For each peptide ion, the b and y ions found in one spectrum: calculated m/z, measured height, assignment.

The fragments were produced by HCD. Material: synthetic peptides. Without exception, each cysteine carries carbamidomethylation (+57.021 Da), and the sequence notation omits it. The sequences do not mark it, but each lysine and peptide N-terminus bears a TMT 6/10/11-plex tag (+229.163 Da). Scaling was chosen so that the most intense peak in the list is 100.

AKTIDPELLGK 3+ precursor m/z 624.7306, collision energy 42
[494.316 100] (b5²⁺)
[433.297 32] (y2)
[885.561 28] (y6)
[376.276 27] (y1)
[546.381 22] (y3)
[380.260 12] (b3²⁺)
[607.363 12] (b7²⁺)
[301.207 11] (b1)
[436.802 9] (b4²⁺)
[607.863 9] (y9²⁺)
[659.465 9] (y4)
[987.624 8] (b5)
[788.508 4] (y5)
[329.736 3] (b2²⁺)
[658.465 3] (b2)
[663.905 3] (b8²⁺)
[759.513 3] (b3)
[330.236 2] (y4²⁺)
[542.842 2] (b6²⁺)
[786.492 2] (y10²⁺)
[1113.672 2] (y8)
[1214.719 1] (y9)

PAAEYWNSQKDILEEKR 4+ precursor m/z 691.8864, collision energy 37
[508.819 100] (y6²⁺)
[598.340 58] (b4)
[266.692 54] (y2²⁺)
[761.403 42] (b5)
[175.119 35] (y1)
[874.954 35] (b11²⁺)
[331.213 27] (y3²⁺)
[398.260 19] (b2)
[469.297 19] (b3)
[864.142 19] (b16³⁺)
[909.528 15] (y11²⁺)
[532.377 12] (y2)
[723.069 12] (y13³⁺)
[852.506 12] (y10²⁺)
[568.673 8] (y10³⁺)
[668.714 8] (y12³⁺)
[790.462 8] (y4)
[947.482 8] (b6)
[1002.568 8] (y12²⁺)
[452.277 4] (y5²⁺)
[566.332 4] (y7²⁺)
[606.688 4] (y11³⁺)
[661.419 4] (y3)
[744.961 4] (y8²⁺)
[789.762 4] (y15³⁺)
[808.990 4] (y9²⁺)
[813.441 4] (y16³⁺)
[903.546 4] (y5)
[1016.630 4] (y6)
[1084.099 4] (y13²⁺)
[1219.658 4] (y16²⁺)

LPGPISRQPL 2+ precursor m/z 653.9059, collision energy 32
[343.254 100] (b1)
[964.557 100] (y9)
[475.803 18] (b7²⁺)
[229.155 14] (y2)
[539.832 14] (b8²⁺)
[482.782 9] (y9²⁺)
[707.465 5] (b5)

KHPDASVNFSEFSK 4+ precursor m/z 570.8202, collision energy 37
[654.377 100] (b8²⁺)
[463.308 68] (y2)
[610.376 45] (y3)
[547.822 41] (b6²⁺)
[597.356 32] (b7²⁺)
[468.787 30] (b4²⁺)
[376.276 29] (y1)
[739.419 17] (y4)
[727.911 14] (b9²⁺)
[504.306 12] (b5²⁺)
[362.747 10] (b2²⁺)
[826.451 8] (y5)
[835.949 7] (b11²⁺)
[436.587 6] (b8³⁺)
[724.487 6] (b2)
[771.427 6] (b10²⁺)
[365.550 5] (b6³⁺)
[587.428 5] (b1)
[305.692 3] (y3²⁺)
[312.860 3] (b4³⁺)
[485.610 3] (b9³⁺)
[232.158 2] (y2²⁺)
[336.539 2] (b5³⁺)
[936.567 1] (b4)

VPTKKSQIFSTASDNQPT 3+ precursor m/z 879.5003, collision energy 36
[217.118 100] (y2)
[329.239 49] (b1)
[728.976 16] (b7²⁺)
[785.518 10] (b8²⁺)
[859.053 8] (b9²⁺)
[902.569 7] (b10²⁺)
[1089.641 7] (b14²⁺)
[120.066 6] (y1)
[1146.662 6] (b15²⁺)
[953.092 5] (b11²⁺)
[664.947 3] (b6²⁺)
[988.611 3] (b12²⁺)
[884.597 2] (b4)
[1032.127 2] (b13²⁺)
[1210.691 2] (b16²⁺)
[527.339 1] (b3)